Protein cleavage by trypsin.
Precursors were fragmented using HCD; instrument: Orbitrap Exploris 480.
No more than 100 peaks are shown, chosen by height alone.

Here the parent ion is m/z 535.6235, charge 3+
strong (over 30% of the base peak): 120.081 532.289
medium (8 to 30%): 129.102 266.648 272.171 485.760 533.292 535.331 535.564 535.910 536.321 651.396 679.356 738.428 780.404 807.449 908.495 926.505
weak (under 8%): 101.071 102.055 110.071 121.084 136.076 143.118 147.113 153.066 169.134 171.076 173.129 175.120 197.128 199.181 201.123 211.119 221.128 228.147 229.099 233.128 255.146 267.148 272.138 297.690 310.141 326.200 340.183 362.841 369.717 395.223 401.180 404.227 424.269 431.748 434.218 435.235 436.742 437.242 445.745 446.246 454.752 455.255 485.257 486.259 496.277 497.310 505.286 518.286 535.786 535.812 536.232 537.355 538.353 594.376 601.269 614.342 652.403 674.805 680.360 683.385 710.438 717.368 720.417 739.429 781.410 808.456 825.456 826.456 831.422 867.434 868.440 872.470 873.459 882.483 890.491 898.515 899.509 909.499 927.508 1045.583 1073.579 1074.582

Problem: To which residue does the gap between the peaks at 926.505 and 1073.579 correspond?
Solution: The separation is 147.074, consistent with phenylalanine (F) at residue mass 147.068.

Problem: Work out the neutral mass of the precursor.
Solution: From (m/z − 1.00728) × 3 we get 1603.849 Da.

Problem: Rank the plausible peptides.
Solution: ARPVLGGSSTFPYPR [very strong, 99%]

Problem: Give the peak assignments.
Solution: y1 +R = 175.120, y2 +P = 272.171, y3 +Y = 435.235, y4 +P = 532.289, y4²⁺ = 266.648, y5 +F = 679.356, y5²⁺ = 340.183, y6 +T = 780.404, y7 +S = 867.434, y7²⁺ = 434.218, b2 +AR = 228.147, b4 +PV = 424.269, b5 +L = 537.355, b6 +G = 594.376, b6²⁺ = 297.690, b7 +G = 651.396, b7²⁺ = 326.200, b8 +S = 738.428, b8²⁺ = 369.717, b9 +S = 825.456, b10 +T = 926.505, b11 +F = 1073.579, y2-NH3 = 255.146, b2-NH3 = 211.119, b8-H2O = 720.417, b9-H2O = 807.449, b9-H2O²⁺ = 404.227, b10-H2O = 908.495, b10-H2O²⁺ = 454.752, a10 = 898.515, a11 = 1045.583, PV-CO internal = 169.134, PV internal = 197.128, Imm-F = 120.081, Imm-Y = 136.076, Imm-F isotope = 121.084, y4²⁺ isotope = 267.148, b10-H2O²⁺ isotope = 455.255, y4 isotope = 533.292, b5 isotope = 538.353, b7 isotope = 652.403, y5 isotope = 680.360, b8 isotope = 739.429, y6 isotope = 781.410, b9-H2O isotope = 808.456, b9 isotope = 826.456, y7 isotope = 868.440, b10-H2O isotope = 909.499, b10 isotope = 927.508, b11 isotope = 1074.582

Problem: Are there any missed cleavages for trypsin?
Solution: No site was missed.